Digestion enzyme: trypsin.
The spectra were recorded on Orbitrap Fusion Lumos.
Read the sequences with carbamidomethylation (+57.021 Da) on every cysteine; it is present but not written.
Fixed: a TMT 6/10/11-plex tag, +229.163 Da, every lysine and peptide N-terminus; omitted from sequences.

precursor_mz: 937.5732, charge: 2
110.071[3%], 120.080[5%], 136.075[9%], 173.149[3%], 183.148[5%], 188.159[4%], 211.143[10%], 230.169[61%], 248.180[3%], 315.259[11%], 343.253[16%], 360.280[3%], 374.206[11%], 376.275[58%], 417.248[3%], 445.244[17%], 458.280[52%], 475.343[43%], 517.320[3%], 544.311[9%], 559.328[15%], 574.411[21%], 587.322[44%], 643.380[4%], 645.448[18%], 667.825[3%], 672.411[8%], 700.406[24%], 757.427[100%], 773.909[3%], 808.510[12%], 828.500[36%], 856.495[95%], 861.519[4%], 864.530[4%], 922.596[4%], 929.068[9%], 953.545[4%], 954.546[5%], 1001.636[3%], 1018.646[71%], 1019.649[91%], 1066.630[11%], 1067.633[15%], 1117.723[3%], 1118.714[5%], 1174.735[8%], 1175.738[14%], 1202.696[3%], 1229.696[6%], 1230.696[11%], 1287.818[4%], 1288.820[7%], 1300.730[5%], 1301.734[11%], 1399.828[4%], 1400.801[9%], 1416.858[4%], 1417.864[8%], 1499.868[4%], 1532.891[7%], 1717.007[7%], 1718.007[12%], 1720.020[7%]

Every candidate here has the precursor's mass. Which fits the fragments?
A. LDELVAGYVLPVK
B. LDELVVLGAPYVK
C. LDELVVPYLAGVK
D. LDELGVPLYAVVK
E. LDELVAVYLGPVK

Choice D, LDELGVPLYAVVK. Series b and y, matched ions: 10 for A, 10 for B, 10 for C, 20 for D and 10 for E.

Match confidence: 0.99
Annotated peaks: y1 376.275, y2 475.343, y3 574.411, y4 645.448, y5 808.510, y7 1018.646, y8 1117.723, y9 1174.735, y10 1287.818, y11 1416.858, b1 343.253, b2 458.280, b3 587.322, b4 700.406, b5 757.427, b6 856.495, b7 953.545, b8 1066.630, b9 1229.696, b10 1300.730, a1 315.259, a3 559.328, a4 672.411, a6 828.500, internal PL-CO 183.148, internal PL 211.143, internal PLY 374.206, internal PLYA 445.244, internal PLYAV 544.311, internal PLYAVV 643.380, Y immonium 136.075, tag ion 230.169, y7 iso1 1019.649